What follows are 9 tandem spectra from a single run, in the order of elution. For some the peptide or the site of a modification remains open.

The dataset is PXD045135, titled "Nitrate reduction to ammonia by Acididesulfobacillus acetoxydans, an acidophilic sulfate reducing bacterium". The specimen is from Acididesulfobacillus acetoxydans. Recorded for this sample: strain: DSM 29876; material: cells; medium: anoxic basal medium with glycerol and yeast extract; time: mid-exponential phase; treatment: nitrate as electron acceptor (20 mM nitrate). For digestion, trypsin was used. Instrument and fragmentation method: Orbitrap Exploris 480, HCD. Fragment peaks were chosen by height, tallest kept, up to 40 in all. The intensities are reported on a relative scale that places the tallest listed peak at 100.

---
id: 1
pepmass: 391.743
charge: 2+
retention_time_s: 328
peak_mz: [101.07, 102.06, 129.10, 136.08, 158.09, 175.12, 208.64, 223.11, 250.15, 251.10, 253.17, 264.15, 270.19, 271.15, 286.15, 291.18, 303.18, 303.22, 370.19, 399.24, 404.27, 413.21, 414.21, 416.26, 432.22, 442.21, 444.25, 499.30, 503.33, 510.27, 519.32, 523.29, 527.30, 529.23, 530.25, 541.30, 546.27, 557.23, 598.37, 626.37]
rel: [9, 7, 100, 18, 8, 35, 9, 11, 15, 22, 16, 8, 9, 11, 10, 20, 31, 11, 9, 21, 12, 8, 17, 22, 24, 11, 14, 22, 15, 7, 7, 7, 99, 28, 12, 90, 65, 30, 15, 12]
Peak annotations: 444.25: y4 | 541.30: y5 | 271.15: y5^2 | 129.10: y1-H2O | 523.29: y5-H2O | 102.06: imm. E
Peptide candidates:
- LKPPEAK, 0.40
Neutral mass: 781.471 Da

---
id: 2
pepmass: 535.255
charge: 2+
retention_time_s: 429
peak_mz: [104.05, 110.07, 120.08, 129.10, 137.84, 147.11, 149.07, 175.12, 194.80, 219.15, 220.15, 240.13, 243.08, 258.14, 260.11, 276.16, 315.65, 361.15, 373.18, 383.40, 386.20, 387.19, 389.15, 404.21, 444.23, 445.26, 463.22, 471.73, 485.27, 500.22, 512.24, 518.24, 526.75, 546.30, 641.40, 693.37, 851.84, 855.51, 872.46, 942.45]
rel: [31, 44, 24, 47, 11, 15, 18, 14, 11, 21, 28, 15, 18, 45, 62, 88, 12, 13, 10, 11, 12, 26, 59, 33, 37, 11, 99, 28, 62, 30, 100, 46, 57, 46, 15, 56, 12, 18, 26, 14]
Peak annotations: -
Peptide candidates: unassigned
Neutral mass: 1068.495 Da

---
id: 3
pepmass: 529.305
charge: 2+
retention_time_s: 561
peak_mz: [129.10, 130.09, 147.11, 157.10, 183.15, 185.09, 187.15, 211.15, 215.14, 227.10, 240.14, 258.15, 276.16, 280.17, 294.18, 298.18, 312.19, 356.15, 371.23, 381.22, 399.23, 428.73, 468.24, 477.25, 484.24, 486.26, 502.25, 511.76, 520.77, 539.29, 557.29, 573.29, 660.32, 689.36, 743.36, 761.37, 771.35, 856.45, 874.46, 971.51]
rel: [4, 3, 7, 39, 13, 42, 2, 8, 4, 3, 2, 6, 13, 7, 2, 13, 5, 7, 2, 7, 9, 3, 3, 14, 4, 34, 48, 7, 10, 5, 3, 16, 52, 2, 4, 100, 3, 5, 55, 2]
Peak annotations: -
Peptide candidates: no peptide assigned
Neutral mass: 1056.595 Da

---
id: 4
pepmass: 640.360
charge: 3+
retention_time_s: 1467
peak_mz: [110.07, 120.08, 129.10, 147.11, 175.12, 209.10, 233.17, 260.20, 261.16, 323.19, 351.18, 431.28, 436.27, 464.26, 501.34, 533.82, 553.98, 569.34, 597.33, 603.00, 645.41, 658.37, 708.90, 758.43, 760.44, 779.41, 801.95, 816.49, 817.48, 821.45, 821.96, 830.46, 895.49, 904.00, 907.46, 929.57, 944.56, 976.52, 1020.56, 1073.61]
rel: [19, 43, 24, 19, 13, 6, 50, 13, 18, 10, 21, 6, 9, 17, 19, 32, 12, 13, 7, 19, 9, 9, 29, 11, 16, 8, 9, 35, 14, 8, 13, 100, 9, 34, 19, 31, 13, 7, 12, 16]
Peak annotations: -
Peptide candidates: unassigned
Neutral mass: 1918.058 Da
Seems to contain ions of: AAAHLSLDAGILK/2 at m/z 640.38, with 147.11: y1 | 260.20: y2 | 351.18: b4 | 464.26: b5 | 501.34: y5 | 779.41: b8 | 907.46: b10 | 929.57: y9

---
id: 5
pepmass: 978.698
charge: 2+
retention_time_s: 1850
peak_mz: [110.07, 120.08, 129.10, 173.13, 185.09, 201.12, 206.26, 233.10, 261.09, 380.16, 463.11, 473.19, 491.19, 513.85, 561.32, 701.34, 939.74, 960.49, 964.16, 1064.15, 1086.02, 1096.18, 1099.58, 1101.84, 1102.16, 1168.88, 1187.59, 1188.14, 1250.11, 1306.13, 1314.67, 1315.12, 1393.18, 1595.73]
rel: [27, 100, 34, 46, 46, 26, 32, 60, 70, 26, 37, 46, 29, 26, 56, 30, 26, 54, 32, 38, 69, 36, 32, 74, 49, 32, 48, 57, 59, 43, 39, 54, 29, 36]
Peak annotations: -
Peptide candidates: not identified
Neutral mass: 1955.381 Da

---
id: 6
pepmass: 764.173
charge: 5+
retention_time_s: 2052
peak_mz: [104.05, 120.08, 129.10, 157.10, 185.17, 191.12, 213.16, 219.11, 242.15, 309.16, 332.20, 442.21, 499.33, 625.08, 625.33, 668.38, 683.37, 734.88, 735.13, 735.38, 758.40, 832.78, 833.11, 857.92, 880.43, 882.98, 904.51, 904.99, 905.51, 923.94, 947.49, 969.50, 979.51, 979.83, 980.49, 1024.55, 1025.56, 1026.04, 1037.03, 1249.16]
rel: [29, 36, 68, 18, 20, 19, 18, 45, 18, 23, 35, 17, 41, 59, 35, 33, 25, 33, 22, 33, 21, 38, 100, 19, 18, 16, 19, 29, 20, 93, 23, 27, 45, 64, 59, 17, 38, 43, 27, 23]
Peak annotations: -
Peptide candidates: not identified
Neutral mass: 3815.829 Da

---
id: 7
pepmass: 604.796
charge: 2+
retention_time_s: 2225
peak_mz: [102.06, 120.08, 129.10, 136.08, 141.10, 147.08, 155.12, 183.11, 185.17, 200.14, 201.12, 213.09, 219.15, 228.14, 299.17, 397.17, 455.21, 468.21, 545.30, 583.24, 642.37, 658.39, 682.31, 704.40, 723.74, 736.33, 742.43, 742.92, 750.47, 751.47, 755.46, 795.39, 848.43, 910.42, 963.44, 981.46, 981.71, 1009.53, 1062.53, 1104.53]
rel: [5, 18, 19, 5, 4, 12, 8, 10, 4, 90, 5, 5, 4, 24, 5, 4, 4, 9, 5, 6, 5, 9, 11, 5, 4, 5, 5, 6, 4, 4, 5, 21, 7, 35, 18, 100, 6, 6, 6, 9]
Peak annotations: -
Peptide candidates: unassigned
Neutral mass: 1207.577 Da

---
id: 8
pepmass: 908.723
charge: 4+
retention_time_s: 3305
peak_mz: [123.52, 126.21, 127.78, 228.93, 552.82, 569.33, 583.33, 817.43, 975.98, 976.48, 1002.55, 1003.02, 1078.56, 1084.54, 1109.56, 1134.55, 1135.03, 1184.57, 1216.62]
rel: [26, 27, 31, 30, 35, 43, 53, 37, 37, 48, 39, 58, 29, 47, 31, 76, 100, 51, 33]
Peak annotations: -
Peptide candidates: no peptide assigned
Neutral mass: 3630.863 Da

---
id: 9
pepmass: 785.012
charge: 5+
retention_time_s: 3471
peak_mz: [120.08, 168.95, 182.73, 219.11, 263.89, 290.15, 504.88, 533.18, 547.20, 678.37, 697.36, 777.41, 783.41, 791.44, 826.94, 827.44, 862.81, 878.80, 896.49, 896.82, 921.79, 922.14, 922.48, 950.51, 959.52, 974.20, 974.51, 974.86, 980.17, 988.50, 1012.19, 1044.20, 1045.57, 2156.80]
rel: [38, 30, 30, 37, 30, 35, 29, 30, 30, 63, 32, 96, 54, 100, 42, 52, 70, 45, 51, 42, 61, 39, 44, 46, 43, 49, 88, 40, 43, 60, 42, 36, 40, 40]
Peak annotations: -
Peptide candidates: no peptide assigned
Neutral mass: 3920.024 Da